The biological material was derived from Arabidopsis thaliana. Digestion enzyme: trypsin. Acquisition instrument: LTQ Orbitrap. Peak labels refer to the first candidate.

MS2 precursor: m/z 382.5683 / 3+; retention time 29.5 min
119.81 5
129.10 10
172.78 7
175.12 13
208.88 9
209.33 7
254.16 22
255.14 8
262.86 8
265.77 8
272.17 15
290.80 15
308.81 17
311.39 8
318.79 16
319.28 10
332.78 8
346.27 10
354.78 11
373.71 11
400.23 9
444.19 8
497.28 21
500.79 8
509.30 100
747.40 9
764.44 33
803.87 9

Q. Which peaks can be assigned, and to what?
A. 175.12 = y1, 272.17 = y2, 400.23 = y3, 497.28 = y4, 764.44 = y7, 509.30 = y9²⁺, 254.16 = y2-H2O, 255.14 = y2-NH3, 747.40 = y7-NH3, 500.79 = y9-NH3²⁺

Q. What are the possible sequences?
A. KPRPVAPQPR (prob. 99%)

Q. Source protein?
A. Probable mediator of RNA polymerase II transcription subunit 26c (MED26C, F4KFC7), residues 261 to 270; the same sequence is also encoded elsewhere (other genes: 3).